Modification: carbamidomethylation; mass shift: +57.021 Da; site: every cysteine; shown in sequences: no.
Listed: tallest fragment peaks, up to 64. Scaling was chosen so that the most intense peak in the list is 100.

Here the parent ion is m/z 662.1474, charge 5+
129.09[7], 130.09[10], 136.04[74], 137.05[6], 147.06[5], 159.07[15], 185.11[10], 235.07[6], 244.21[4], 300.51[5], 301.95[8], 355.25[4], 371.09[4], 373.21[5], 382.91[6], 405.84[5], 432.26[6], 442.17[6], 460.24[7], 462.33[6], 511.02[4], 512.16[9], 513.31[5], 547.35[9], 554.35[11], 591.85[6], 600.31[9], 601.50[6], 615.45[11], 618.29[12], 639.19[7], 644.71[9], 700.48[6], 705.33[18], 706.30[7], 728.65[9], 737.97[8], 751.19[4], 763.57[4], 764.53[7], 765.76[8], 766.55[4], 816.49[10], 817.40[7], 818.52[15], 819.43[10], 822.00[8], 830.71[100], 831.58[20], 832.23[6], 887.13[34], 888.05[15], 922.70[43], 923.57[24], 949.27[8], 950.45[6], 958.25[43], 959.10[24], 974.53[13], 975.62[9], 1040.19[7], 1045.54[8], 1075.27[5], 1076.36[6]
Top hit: RGHSAAETIVAGHSVGEIAAYAIAGVISADDAVK, 0.99
Formula: C143H232N42O48
Error: +0.1 ppm
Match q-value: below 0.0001
Precursor neutral mass: 3305.701 Da
Marked peaks: y(1)-NH3+ (130.09), Y immonium (136.04), y(1)+ (147.06), y(3)++ (159.07), b(7)++ (355.25), b(8)++ (405.84), y(4)+ (432.26), b(9)++ (462.33), b(10)++ (512.16), y(5)+ (547.35), b(17)+++ (554.35), y(6)-H2O+ (600.31), y(13)++ or b(19)+++ (615.45), y(6)+ (618.29), b(13)++ (644.71), y(7)+ (705.33), y(7)+ M+1 (706.30), y(8)+ (818.52), y(8)+ M+1 (819.43), b(17)++ or b(26)+++ (830.71), b(18)++ (887.13), b(19)++ (922.70), b(20)-H2O++ (949.27), b(20)++ (958.25), y(10)+ (974.53), y(10)+ M+1 (975.62), y(11)+ (1045.54), b(22)++ (1075.27)

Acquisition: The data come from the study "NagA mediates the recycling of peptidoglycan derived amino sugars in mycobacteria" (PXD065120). The sample was taken from Mycolicibacterium smegmatis. Whole-cell proteomics of Mycobacterium smegmatis wild type and a nagA deletion mutant grown in 7H9 medium to mid-exponential phase. The study asks how loss of the GlcNAc-6-P deacetylase NagA changes cell wall related protein abundance. Sample details: material: whole cells; medium: Middlebrook 7H9; time: mid-exponential phase (OD600 0.8); genotype: nagA deletion mutant. Protease used: trypsin. Spectra were acquired on Orbitrap Fusion. Low-resolution MS/MS; allow 0.5 m/z on fragment masses.